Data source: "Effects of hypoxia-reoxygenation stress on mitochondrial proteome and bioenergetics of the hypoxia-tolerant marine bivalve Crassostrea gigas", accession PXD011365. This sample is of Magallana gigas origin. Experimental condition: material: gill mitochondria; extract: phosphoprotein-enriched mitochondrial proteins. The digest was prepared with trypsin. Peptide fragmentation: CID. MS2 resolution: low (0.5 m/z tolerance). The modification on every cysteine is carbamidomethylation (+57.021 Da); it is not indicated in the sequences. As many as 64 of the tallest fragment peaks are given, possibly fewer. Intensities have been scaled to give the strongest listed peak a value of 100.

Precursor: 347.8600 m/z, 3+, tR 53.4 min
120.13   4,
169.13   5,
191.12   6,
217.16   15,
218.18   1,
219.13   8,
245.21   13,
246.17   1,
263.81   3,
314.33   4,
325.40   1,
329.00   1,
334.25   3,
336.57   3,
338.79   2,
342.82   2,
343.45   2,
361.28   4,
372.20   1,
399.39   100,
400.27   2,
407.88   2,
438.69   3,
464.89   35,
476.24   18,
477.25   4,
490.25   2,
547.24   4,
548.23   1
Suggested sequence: IMIGHFPAR
P(correct): 0.99
Modifications: none
Chemical formula: C48H76N14O10S
Calculated mass: 1040.5590 Da
Matched intensity: 70%
Backbone bonds with an ion: 5 of 8
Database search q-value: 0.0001
Order not shown by the fragments: F6-R9
Fragment matches:
mz,ion
490.25,y4
314.33,y5++ +H
342.82,y6++ +G
399.39,y7++ +I
464.89,y8++ +M
245.21,b2 +IM
217.16,a2
120.13,Imm-F